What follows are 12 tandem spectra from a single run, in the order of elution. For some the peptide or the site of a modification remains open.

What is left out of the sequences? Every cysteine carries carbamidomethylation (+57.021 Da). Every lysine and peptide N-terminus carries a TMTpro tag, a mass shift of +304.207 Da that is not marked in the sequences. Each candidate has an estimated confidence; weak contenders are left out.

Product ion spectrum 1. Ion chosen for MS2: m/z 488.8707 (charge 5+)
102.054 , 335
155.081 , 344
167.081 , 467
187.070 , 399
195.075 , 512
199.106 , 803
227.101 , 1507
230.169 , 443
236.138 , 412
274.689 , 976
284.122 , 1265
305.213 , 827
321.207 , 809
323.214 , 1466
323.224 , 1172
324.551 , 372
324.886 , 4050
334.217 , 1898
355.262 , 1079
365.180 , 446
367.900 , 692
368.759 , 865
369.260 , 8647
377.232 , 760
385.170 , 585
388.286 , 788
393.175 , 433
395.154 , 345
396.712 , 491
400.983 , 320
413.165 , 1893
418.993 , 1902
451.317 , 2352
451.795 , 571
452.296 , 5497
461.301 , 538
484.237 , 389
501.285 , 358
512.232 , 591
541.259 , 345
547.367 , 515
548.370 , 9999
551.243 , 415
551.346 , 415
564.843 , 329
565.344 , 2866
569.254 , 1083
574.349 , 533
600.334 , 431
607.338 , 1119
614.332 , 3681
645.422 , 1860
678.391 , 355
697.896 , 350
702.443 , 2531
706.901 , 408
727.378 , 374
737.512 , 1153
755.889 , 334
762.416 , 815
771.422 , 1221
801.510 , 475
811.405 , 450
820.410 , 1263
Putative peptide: KPS[+79.9663]PEPEGEVGPPK (confident)
Calculated mass: 2439.3232 Da
Order taken from the database: P2-S3, P4-E5, P6-E7
Peak labels: 102.054 = Imm-E, 155.081 = int. GP, 187.070 = int. EG, 199.106 = int. PE-CO, 227.101 = int. PE, 274.689 = y2^2, 284.122 = int. PEG, 305.213 = cleaved tag, 323.214 = y3^2, 369.260 = b1^2, 413.165 = int. EPEG, 451.317 = y1, 452.296 = b3-H3PO4^2, 501.285 = b3^2, 512.232 = int. PEGEV, 548.370 = y2, 565.344 = b5-H3PO4^2, 569.254 = int. PEGEVG, 607.338 = y9^2, 614.332 = b5^2, 645.422 = y3, 678.391 = b7-H3PO4^2, 702.443 = y4, 706.901 = b8-H3PO4^2, 727.378 = b7^2, 737.512 = b1, 755.889 = b8^2, 771.422 = b9-H3PO4^2, 801.510 = y5, 811.405 = b9-H2O^2, 820.410 = b9^2

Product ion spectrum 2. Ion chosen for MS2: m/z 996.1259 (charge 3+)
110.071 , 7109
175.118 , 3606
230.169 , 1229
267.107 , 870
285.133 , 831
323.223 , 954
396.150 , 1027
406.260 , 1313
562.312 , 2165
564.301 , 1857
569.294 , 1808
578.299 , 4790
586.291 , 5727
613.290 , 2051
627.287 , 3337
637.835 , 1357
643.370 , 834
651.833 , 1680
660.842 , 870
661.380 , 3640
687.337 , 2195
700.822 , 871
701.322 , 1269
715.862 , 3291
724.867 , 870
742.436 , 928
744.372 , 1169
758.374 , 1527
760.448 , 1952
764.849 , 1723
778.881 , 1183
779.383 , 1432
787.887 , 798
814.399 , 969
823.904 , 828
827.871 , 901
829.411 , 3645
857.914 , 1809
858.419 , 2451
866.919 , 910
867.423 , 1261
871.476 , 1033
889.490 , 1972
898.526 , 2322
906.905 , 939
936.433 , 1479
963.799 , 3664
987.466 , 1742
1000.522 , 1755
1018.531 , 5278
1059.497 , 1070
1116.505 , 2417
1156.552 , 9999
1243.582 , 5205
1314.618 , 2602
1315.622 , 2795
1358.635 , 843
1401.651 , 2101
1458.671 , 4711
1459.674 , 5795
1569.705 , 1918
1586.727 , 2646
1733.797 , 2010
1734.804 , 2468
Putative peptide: TSS[+79.9663]VVEEHFQGSASPTEAATPAAGDR (likely) / TS[+79.9663]SVVEEHFQGSASPTEAATPAAGDR (unlikely)
Too few site-determining ions to place the modification firmly.
Peak labels under the best match: 110.071 = Imm-H, 175.118 = y1, 267.107 = int. EH, 285.133 = y6-NH3^2, 396.150 = int. EEH, 406.260 = b1, 562.312 = b3-H3PO4, 578.299 = b8-H3PO4^2, 586.291 = y6, 613.290 = y13-H2O^2, 627.287 = b8^2, 651.833 = b9-H3PO4^2, 661.380 = b4-H3PO4, 687.337 = y7, 700.822 = b9^2, 701.322 = b9^2 isotope, 715.862 = b10-H3PO4^2, 744.372 = b11-H3PO4^2, 758.374 = y8, 760.448 = b5-H3PO4, 764.849 = b10^2, 787.887 = b12-H3PO4^2, 827.871 = b12-H2O^2, 829.411 = y9, 858.419 = b5, 866.919 = b14-H3PO4^2, 867.423 = b14-H3PO4^2 isotope, 889.490 = b6-H3PO4, 906.905 = b14-H2O^2, 987.466 = b6, 1018.531 = b7-H3PO4, 1059.497 = y11, 1116.505 = b7, 1156.552 = y12, 1243.582 = y13, 1314.618 = y14, 1315.622 = y14 isotope, 1401.651 = y15, 1458.671 = y16, 1459.674 = y16 isotope, 1569.705 = y17-NH3, 1586.727 = y17, 1733.797 = y18, 1734.804 = y18 isotope

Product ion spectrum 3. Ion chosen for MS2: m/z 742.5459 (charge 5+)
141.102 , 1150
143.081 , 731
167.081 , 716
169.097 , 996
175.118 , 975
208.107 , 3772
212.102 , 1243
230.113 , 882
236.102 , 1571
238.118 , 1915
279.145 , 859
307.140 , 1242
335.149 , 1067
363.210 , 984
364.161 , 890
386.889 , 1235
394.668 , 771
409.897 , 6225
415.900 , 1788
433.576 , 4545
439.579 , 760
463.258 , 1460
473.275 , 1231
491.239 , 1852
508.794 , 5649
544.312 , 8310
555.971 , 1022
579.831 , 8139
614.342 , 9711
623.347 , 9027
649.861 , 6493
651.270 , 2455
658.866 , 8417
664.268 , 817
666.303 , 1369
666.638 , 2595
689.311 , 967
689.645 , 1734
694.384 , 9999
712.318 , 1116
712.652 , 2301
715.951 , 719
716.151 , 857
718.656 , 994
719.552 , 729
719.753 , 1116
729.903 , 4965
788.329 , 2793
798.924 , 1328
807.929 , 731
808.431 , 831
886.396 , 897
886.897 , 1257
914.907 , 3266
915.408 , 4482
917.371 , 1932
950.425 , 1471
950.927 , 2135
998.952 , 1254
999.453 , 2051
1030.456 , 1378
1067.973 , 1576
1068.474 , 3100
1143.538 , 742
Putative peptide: RPAASSAAAASAAASS[+79.9663]PAGGGGEAQELLEHCGVCR (likely) / RPAASSAAAASAAAS[+79.9663]SPAGGGGEAQELLEHCGVCR (unlikely) / PRAASSAAAASAAASS[+79.9663]PAGGGGEAQELLEHCGVCR (unlikely)
Peak labels under the best match: 141.102 = int. PA-CO, 143.081 = int. AA, 169.097 = int. PA, 175.118 = y1, 212.102 = int. AAS-H2O, 230.113 = int. AAS, 335.149 = y2, 394.668 = y6^2, 473.275 = b7^2, 491.239 = y4, 508.794 = b8^2, 544.312 = b9^2, 579.831 = b10^2, 614.342 = b11-H2O^2, 623.347 = b11^2, 649.861 = b12-H2O^2, 651.270 = y5, 658.866 = b12^2, 666.303 = y19^3, 666.638 = y19^3 isotope, 694.384 = b13^2, 729.903 = b14^2, 788.329 = y6, 807.929 = b16-H3PO4^2, 808.431 = b16-H3PO4^2 isotope, 886.396 = y16^2, 886.897 = y16^2 isotope, 914.907 = y17^2, 915.408 = y17^2 isotope, 917.371 = y7, 950.425 = y18^2, 950.927 = y18^2 isotope, 998.952 = y19^2, 999.453 = y19^2 isotope, 1030.456 = y8, 1143.538 = y9

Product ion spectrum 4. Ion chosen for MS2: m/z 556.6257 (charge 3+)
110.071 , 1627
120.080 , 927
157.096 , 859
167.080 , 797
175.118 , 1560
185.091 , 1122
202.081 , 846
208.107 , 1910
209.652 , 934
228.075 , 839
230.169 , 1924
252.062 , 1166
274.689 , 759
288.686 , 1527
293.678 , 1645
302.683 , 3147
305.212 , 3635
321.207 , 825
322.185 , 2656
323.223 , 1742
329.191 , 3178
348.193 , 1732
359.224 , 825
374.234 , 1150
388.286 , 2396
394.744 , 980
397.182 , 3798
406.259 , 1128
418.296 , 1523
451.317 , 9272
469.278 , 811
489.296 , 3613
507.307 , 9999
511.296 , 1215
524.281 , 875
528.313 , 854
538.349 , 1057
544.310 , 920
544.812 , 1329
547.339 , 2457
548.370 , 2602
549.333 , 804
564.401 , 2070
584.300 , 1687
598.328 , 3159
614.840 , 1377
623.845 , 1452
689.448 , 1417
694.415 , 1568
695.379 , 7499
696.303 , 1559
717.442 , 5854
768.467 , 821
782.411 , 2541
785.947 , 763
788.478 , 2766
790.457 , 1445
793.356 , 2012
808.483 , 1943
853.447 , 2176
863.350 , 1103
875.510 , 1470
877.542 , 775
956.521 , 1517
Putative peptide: TTPLASPSLS[+79.9663]PGR (probable)
Calculated mass: 1666.8616 Da
Order taken from the database: P3-L4, S8-S10, P11-G12
Peak labels: 157.096 = int. SP-CO, 167.080 = int. SP-H2O, 175.118 = y1, 185.091 = int. SP, 305.212 = cleaved tag, 329.191 = y3, 348.193 = y7-H3PO4^2, 397.182 = y7^2, 406.259 = b1, 489.296 = b2-H2O, 507.307 = b2, 511.296 = y5-H3PO4, 598.328 = y6-H3PO4, 689.448 = a4, 695.379 = y7-H3PO4, 696.303 = y6, 717.442 = b4, 782.411 = y8-H3PO4, 788.478 = b5, 793.356 = y7, 853.447 = y9-H3PO4, 875.510 = b6

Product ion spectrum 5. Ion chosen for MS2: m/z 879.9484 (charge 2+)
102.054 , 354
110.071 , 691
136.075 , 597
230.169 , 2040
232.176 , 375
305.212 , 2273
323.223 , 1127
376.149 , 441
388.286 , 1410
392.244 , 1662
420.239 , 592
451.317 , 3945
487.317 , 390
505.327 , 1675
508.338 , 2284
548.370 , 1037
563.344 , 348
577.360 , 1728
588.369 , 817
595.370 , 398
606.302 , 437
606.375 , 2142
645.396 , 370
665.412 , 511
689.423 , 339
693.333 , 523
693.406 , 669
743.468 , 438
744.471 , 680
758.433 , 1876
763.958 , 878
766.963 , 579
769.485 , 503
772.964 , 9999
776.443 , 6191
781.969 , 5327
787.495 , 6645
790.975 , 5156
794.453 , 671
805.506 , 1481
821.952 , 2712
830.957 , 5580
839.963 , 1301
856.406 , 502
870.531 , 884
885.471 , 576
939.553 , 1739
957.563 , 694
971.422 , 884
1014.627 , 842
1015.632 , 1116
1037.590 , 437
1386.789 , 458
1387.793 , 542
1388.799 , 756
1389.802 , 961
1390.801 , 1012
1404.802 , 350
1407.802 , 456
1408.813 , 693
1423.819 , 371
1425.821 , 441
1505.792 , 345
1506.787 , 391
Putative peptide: SITST[+79.9663]PLS[+79.9663]GK (confident)
Calculated mass: 1757.8863 Da
Order taken from the database: P6-S8
Peak labels: 305.212 = cleaved tag, 392.244 = b1, 451.317 = y1, 487.317 = b2-H2O, 505.327 = b2, 508.338 = y2, 577.360 = y3-H3PO4, 588.369 = b3-H2O, 606.375 = b3, 665.412 = a4, 693.406 = b4, 776.443 = b5-H3PO4, 787.495 = y5-H3PO4, 830.957 = parent-H3PO4^2, 856.406 = b5-H2O, 885.471 = y5

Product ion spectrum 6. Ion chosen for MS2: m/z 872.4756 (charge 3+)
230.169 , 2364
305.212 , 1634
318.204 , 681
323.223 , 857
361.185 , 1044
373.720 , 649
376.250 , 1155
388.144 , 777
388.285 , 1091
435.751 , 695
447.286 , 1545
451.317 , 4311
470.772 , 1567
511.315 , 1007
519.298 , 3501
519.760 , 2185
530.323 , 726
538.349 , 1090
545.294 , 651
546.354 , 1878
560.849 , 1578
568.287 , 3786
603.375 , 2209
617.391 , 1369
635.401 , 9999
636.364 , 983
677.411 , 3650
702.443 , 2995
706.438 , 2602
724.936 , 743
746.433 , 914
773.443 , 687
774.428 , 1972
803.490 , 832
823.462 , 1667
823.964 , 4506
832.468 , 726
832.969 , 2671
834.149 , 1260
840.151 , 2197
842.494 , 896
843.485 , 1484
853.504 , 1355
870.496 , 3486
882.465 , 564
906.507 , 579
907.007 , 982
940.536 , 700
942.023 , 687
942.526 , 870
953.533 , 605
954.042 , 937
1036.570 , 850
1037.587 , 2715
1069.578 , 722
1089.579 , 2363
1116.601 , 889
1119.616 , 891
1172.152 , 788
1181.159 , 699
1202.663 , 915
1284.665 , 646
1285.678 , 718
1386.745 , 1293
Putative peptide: NKTS[+79.9663]VISQSEFAPSK (likely) / NKT[+79.9663]SVISQSEFAPSK (unlikely)
Too few site-determining ions to place the modification firmly.
Peak labels under the best match: 305.212 = cleaved tag, 318.204 = y3^2, 451.317 = y1, 511.315 = b4-H3PO4^2, 538.349 = y2, 560.849 = b5-H3PO4^2, 617.391 = y3-H2O, 635.401 = y3, 706.438 = y4, 724.936 = b8-H3PO4^2, 832.969 = b10-H3PO4^2, 853.504 = y5, 906.507 = b11-H3PO4^2, 907.007 = b11-H3PO4^2 isotope, 942.023 = b12-H3PO4^2, 942.526 = b12-H3PO4^2 isotope, 1069.578 = y7, 1284.665 = y9, 1285.678 = y9 isotope

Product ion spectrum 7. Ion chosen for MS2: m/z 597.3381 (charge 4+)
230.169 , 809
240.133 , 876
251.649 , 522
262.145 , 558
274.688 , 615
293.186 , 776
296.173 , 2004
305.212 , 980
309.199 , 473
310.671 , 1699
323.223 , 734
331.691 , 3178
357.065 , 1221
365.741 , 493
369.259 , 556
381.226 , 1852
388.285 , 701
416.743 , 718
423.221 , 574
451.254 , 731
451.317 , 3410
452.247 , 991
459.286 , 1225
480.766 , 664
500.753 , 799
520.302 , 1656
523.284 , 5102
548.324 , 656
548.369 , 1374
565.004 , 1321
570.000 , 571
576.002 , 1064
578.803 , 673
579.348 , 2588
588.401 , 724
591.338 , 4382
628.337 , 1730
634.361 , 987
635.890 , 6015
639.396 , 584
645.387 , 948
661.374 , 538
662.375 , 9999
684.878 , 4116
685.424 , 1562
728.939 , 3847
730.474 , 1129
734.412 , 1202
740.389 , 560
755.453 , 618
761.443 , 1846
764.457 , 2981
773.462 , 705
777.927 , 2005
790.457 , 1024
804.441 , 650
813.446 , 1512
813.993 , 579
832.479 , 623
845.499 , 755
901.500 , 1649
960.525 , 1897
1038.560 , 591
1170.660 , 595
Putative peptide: SQAAVASVIVRPPS[+79.9663]STK (probable) / SQAAVASVIVRPPSST[+79.9663]K (unlikely) / SQAAVASVIVRPPSS[+79.9663]TK (unlikely)
Too few site-determining ions to place the modification firmly.
Calculated mass: 2385.3278 Da
Order taken from the database: S1-Q2, P12-S14, S15-T16
Peak labels under the best match: 305.212 = cleaved tag, 369.259 = int. IVR, 451.317 = y1, 500.753 = y6^2, 520.302 = b2, 578.803 = y7^2, 579.348 = y8-H3PO4^2, 591.338 = b3, 628.337 = y8^2, 635.890 = y9-H3PO4^2, 639.396 = y3, 662.375 = b4, 684.878 = y9^2, 685.424 = y10-H3PO4^2, 728.939 = y11-H3PO4^2, 734.412 = y10^2, 761.443 = b5, 764.457 = y12-H3PO4^2, 777.927 = y11^2, 804.441 = y12-H2O^2, 813.446 = y12^2, 813.993 = y13-H3PO4^2, 832.479 = b6, 901.500 = b7-H2O

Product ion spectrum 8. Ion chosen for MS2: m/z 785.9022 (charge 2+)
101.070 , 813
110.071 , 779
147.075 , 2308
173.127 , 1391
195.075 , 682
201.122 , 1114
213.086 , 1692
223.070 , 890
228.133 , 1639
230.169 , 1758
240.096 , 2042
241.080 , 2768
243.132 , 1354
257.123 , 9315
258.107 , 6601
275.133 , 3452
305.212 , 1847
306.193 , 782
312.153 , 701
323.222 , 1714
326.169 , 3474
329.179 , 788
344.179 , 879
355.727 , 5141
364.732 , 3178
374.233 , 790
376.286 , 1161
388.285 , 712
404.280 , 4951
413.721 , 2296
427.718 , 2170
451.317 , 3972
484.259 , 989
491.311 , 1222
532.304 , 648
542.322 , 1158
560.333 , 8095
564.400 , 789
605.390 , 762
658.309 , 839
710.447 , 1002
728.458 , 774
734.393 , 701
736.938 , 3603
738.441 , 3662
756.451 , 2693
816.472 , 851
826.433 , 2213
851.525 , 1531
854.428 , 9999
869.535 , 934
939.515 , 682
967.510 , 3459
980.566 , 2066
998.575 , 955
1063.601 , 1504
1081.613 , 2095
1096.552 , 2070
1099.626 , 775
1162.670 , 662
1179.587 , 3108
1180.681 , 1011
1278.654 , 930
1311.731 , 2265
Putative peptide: VSS[+79.9663]PVLETVQQ (confident)
Calculated mass: 1569.7976 Da
Order taken from the database: P4-V5, T8-V9
Peak labels: 101.070 = Imm-Q, 147.075 = y1, 257.123 = y2-H2O, 258.107 = y2-NH3, 275.133 = y2, 305.212 = cleaved tag, 326.169 = int. LET-H2O, 329.179 = int. TVQ, 344.179 = int. LET, 376.286 = a1, 404.280 = b1, 491.311 = b2, 560.333 = b3-H3PO4, 658.309 = b3, 756.451 = b5-H3PO4, 826.433 = a5, 854.428 = b5, 869.535 = b6-H3PO4, 939.515 = a6, 967.510 = b6, 998.575 = b7-H3PO4, 1096.552 = b7, 1099.626 = b8-H3PO4, 1179.587 = b8-H2O, 1278.654 = b9-H2O

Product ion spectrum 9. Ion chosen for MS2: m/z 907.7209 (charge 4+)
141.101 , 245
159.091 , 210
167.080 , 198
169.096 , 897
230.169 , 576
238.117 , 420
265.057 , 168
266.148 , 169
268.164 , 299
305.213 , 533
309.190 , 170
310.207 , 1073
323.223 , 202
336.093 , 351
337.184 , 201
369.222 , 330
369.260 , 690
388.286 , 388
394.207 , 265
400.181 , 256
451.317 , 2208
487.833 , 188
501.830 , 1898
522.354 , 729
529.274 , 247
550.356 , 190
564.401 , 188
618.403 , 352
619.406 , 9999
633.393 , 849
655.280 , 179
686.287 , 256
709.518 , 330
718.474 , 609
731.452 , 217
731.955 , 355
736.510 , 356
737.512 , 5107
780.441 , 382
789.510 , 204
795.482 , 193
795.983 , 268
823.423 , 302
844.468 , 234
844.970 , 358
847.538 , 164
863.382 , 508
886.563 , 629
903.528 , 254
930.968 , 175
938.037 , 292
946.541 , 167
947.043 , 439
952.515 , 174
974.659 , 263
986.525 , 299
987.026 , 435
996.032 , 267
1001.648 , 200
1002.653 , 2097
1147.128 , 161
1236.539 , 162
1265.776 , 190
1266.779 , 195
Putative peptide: KPPAPPS[+79.9663]PVQSQSPSTNWS[+79.9663]PAVPAK (possible) / KPPAPPS[+79.9663]PVQSQS[+79.9663]PSTNWSPAVPAK (unlikely) / KPPAPPS[+79.9663]PVQSQSPS[+79.9663]TNWSPAVPAK (unlikely)
Too few site-determining ions to place the modification firmly.
Peak labels under the best match: 141.101 = int. PA-CO, 159.091 = Imm-W, 169.096 = int. PA, 265.057 = int. PS[+79.9663], 266.148 = int. PPA, 268.164 = int. PAV, 305.213 = cleaved tag, 310.207 = y3^2, 336.093 = int. S[+79.9663]PA, 369.260 = b1^2, 400.181 = int. SQSP, 451.317 = y1, 501.830 = b4^2, 522.354 = y2, 550.356 = b5^2, 619.406 = y3, 633.393 = b7-H3PO4^2, 686.287 = int. PPS[+79.9663]PVQ, 709.518 = a1, 718.474 = y4, 731.452 = b9-H3PO4^2, 731.955 = b9-H3PO4^2 isotope, 737.512 = b1, 780.441 = b9^2, 789.510 = y5, 795.482 = b10-H3PO4^2, 795.983 = b10-H3PO4^2 isotope, 844.468 = b10^2, 844.970 = b10^2 isotope, 886.563 = y6, 946.541 = b13-H3PO4^2, 974.659 = a4, 986.525 = b13-H2O^2, 987.026 = b13-NH3^2, 1002.653 = b4, 1265.776 = b7-H3PO4, 1266.779 = b7-H3PO4 isotope

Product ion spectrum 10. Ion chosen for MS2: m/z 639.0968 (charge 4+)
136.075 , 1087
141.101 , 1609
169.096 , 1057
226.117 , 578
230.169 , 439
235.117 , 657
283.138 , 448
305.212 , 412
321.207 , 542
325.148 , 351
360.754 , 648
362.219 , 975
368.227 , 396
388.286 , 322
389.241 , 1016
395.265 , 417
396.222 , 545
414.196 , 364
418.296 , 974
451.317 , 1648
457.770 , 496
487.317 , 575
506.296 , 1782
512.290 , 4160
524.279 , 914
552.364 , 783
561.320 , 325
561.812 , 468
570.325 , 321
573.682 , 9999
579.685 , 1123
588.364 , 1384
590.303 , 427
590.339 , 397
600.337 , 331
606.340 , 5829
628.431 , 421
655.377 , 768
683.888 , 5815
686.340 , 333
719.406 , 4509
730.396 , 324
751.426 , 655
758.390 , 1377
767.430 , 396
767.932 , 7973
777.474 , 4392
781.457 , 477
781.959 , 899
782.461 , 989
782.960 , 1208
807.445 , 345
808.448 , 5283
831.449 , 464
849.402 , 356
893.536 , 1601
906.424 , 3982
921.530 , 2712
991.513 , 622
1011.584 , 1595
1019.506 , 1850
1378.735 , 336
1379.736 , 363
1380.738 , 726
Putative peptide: IS[+79.9663]TYGLPAGGIQPHPQTK (probable) / IST[+79.9663]YGLPAGGIQPHPQTK (unlikely)
Too few site-determining ions to place the modification firmly.
Calculated mass: 2552.3649 Da
Order taken from the database: S2-T3, G10-I11, P15-Q16
Peak labels under the best match: 136.075 = Imm-Y, 141.101 = int. PA-CO, 169.096 = int. PA, 226.117 = int. QP, 235.117 = int. PH, 283.138 = int. PAGG, 305.212 = cleaved tag, 389.241 = y4^2, 396.222 = int. GIQP, 418.296 = b1, 451.317 = y1, 457.770 = y5^2, 487.317 = b2-H3PO4, 506.296 = y6^2, 512.290 = y12^3, 524.279 = int. PAGGIQ, 552.364 = y2, 561.320 = y7-H2O^2, 561.812 = y7-NH3^2, 570.325 = y7^2, 588.364 = b3-H3PO4, 655.377 = y9^2, 683.888 = y10^2, 686.340 = b3, 719.406 = y11^2, 751.426 = b4-H3PO4, 767.932 = y12^2, 777.474 = y4, 808.448 = b5-H3PO4, 849.402 = b4, 906.424 = b5, 921.530 = b6-H3PO4, 991.513 = a6, 1011.584 = y6, 1019.506 = b6

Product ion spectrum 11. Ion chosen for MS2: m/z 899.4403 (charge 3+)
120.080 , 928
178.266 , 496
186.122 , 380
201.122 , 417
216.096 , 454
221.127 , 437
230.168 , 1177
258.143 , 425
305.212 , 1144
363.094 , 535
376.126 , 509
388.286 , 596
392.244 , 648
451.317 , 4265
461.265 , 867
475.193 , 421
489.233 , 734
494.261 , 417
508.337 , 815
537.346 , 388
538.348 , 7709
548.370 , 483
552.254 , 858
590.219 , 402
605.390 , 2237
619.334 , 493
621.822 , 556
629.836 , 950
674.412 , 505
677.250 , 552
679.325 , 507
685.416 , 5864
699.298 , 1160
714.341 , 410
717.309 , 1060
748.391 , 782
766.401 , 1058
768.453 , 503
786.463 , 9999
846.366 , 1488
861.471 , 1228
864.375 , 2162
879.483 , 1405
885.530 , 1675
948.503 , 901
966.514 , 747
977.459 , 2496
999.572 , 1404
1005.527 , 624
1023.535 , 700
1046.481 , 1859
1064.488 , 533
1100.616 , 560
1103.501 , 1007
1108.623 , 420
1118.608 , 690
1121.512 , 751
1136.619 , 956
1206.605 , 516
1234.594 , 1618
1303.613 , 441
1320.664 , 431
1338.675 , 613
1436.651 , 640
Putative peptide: SS[+79.9663]GTFLSGLSDCTNVTFSK (probable)
Calculated mass: 2695.3061 Da
Order taken from the database: S2-T4, S10-D11
Peak labels: 120.080 = Imm-F, 201.122 = int. LS, 216.096 = int. TN, 258.143 = int. LSG, 305.212 = cleaved tag, 363.094 = int. SDC, 376.126 = int. CTN, 392.244 = b1, 451.317 = y1, 461.265 = b2-H3PO4, 475.193 = int. CTNV, 538.348 = y2, 619.334 = b4-H3PO4, 621.822 = y8-H2O^2, 685.416 = y3, 699.298 = b4-H2O, 717.309 = b4, 766.401 = b5-H3PO4, 768.453 = y4-H2O, 786.463 = y4, 846.366 = b5-H2O, 864.375 = b5, 879.483 = b6-H3PO4, 885.530 = y5, 966.514 = b7-H3PO4, 977.459 = b6, 999.572 = y6, 1023.535 = b8-H3PO4, 1046.481 = b7-H2O, 1064.488 = b7, 1100.616 = y7, 1103.501 = b8-H2O, 1121.512 = b8, 1136.619 = b9-H3PO4, 1206.605 = a9, 1234.594 = b9, 1303.613 = b10-H2O, 1338.675 = b11-H3PO4, 1436.651 = b11

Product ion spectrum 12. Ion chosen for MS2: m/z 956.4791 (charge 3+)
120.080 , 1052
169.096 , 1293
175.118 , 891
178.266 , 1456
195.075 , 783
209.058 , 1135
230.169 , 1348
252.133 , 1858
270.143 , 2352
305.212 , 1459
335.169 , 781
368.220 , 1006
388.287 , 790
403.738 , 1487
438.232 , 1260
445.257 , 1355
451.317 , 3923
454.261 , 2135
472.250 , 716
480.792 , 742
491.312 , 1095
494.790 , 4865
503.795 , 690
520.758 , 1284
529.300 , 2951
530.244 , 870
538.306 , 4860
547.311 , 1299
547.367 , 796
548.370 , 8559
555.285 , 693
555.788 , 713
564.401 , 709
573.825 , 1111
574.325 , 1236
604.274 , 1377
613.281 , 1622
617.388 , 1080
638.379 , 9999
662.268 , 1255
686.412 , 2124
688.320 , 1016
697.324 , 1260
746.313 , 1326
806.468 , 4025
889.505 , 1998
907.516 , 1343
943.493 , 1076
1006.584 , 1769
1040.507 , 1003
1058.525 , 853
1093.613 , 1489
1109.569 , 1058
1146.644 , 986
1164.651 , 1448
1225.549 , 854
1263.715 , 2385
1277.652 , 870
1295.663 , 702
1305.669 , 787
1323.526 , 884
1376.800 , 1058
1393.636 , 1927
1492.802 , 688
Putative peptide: SVFPATVSAVLPAPS[+79.9663]PCSS[+79.9663]PK (likely) / SVFPATVSAVLPAPSPCS[+79.9663]S[+79.9663]PK (unlikely) / SVFPATVSAVLPAPS[+79.9663]PCS[+79.9663]SPK (unlikely)
Too few site-determining ions to place the modification firmly.
Peak labels under the best match: 120.080 = Imm-F, 169.096 = int. PA, 252.133 = int. PAT-H2O, 270.143 = int. PAT, 305.212 = cleaved tag, 451.317 = y1, 491.312 = b2, 530.244 = y6^2, 548.370 = y2, 613.281 = y8-H3PO4^2, 617.388 = y3-H3PO4, 638.379 = b3, 662.268 = y8^2, 697.324 = y10-H3PO4^2, 746.313 = y10^2, 806.468 = b5, 889.505 = b6-H2O, 907.516 = b6, 1006.584 = b7, 1093.613 = b8, 1146.644 = b9-H2O, 1164.651 = b9, 1225.549 = y8-H3PO4, 1263.715 = b10, 1323.526 = y8, 1376.800 = b11, 1393.636 = y10-H3PO4

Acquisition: Phosphoproteomics runs (pSer/pThr/pTyr) of TMT-labelled multiplexed samples, acquired in several TMT batches, each fractionated before LC-MS. Recorded for this sample: fraction: 6. Protease: trypsin. Ions fragmented via HCD.